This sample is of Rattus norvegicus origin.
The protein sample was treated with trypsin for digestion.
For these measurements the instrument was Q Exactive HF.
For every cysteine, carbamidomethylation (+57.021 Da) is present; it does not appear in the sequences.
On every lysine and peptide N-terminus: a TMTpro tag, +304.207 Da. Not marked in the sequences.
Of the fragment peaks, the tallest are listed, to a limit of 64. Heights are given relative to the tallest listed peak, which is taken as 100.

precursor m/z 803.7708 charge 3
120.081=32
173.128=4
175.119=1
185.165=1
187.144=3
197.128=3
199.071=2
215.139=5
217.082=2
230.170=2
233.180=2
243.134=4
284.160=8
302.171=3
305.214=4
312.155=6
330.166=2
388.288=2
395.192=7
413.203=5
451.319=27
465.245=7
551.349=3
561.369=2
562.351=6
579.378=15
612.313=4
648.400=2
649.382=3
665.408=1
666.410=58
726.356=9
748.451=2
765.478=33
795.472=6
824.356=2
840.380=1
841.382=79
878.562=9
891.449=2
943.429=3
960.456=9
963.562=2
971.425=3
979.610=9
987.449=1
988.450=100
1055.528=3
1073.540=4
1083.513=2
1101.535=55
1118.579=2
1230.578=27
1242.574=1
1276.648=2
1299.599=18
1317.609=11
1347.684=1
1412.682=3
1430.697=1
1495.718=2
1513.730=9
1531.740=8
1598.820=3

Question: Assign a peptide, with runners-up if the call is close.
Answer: CFNDFIESLTLVSQK
How sure: very strong, 99%
Alternative assignments: none

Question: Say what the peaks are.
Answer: y1 at 451.32; y2 at 579.38; y3 at 666.41; y4 at 765.48; y5 at 878.56; y6 at 979.61; b1 at 465.25; b2 at 612.31; b3 at 726.36; b4 at 841.38; b5 at 988.45; b6 at 1101.54; b7 at 1230.58; b8 at 1317.61; b9 at 1430.70; b10 at 1531.74; y2-H2O at 561.37; y2-NH3 at 562.35; y3-H2O at 648.40; y3-NH3 at 649.38; y4-NH3 at 748.45; b4-NH3 at 824.36; b5-NH3 at 971.43; b8-H2O at 1299.60; b9-H2O at 1412.68; b10-H2O at 1513.73; a5 at 960.46; a6 at 1073.54; int. LT-CO at 187.14; int. LT-H2O at 197.13; int. ES-H2O at 199.07; int. LT at 215.14; int. ES at 217.08; int. IE at 243.13; int. SLT-H2O at 284.16; int. SLT at 302.17; int. IES-H2O at 312.16; int. IES at 330.17; imm. F at 120.08; tag ion at 305.21

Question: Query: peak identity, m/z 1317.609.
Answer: You are looking at b8 at m/z 1317.609, which corresponds to the first 8 residues (CFNDFIES), charge 1+.

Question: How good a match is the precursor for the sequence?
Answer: The theoretical value, m/z 803.7708, yields a relative error of 0.0 ppm.

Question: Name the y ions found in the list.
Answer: y1, y2, y3, y4, y5 and y6.

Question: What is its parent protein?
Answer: Large neutral amino acids transporter small subunit 2 (Slc7a8, Q9WVR6), residues 476 to 490.